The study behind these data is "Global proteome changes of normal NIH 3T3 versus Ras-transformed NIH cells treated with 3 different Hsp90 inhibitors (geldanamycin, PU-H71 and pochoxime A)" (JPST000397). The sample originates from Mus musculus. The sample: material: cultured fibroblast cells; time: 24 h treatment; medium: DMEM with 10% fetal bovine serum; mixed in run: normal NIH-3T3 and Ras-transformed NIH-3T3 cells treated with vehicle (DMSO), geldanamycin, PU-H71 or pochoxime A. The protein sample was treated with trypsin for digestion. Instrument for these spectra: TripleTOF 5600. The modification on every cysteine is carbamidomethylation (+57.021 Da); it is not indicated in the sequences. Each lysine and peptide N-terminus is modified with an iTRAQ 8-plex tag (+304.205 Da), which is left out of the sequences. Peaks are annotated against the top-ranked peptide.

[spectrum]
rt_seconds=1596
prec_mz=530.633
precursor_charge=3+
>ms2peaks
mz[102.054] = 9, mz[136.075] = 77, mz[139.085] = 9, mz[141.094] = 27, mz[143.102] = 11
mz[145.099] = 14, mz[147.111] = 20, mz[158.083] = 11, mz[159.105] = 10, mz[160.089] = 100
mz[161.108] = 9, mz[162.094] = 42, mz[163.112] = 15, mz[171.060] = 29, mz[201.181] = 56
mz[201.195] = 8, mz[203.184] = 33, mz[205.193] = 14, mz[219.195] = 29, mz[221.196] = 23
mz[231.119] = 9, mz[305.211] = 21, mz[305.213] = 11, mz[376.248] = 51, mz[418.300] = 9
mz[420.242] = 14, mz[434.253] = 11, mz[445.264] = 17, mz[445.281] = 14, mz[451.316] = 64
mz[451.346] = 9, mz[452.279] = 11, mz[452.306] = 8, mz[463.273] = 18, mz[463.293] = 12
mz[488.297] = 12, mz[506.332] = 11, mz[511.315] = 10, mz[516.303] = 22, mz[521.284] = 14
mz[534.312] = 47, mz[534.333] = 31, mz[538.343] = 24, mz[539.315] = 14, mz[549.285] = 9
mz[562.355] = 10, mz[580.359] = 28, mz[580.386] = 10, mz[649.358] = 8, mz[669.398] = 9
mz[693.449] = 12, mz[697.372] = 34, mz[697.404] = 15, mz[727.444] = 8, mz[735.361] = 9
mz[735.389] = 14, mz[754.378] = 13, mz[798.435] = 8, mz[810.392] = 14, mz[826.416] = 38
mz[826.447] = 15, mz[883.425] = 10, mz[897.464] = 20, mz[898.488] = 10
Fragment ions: 451.316 is y1; 580.359 is y2; 693.449 is y3; 376.248 is b1; 463.273 is b2; 534.312 is b3; 697.372 is b4; 826.416 is b5; 897.464 is b6; 562.355 is y2-18; 445.264 is b2-18; 516.303 is b3-18; 506.332 is a3; 102.054 is immonium E; 136.075 is immonium Y; 305.211 is cleaved tag
Candidates, best first: {"ASAYEALEK": "high, 99%"}
Explained intensity: 37%
Cleavages seen: 8 of 8
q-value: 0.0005
Protein: Mitochondrial import receptor subunit TOM34 (Tomm34, Q9CYG7)
Protein positions: 92-100
Neutral mass: 1588.877 Da
Residues the ladder does not order: none